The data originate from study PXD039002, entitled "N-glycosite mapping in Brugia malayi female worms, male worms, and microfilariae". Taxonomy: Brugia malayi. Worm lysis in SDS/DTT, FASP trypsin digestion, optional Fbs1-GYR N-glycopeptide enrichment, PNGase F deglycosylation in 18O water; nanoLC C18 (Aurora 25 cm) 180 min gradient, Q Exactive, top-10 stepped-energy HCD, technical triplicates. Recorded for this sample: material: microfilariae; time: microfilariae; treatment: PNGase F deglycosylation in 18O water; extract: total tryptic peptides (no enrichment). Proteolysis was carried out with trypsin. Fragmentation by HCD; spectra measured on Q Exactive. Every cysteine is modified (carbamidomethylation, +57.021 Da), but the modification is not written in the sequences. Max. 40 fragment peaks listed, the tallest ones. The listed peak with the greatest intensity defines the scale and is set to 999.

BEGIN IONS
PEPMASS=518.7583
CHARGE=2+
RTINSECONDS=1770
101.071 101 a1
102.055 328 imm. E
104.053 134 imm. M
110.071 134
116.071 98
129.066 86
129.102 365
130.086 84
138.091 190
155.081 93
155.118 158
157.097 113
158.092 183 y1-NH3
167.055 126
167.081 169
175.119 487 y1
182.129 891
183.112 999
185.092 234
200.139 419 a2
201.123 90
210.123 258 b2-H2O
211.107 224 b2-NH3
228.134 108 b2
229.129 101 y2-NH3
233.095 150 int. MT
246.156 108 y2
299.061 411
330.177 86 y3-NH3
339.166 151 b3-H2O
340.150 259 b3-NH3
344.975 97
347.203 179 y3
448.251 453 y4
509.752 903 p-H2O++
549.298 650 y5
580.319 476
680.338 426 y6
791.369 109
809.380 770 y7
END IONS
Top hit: QVEMTTTAR [secure]
Mods: none
Molecular formula: C41H73N13O16S
Calculated mass: 1035.5019 Da
Backbone bonds with an ion: 7 of 8
Precursor neutral mass: 1035.502 Da
Order taken from the database: Q1-V2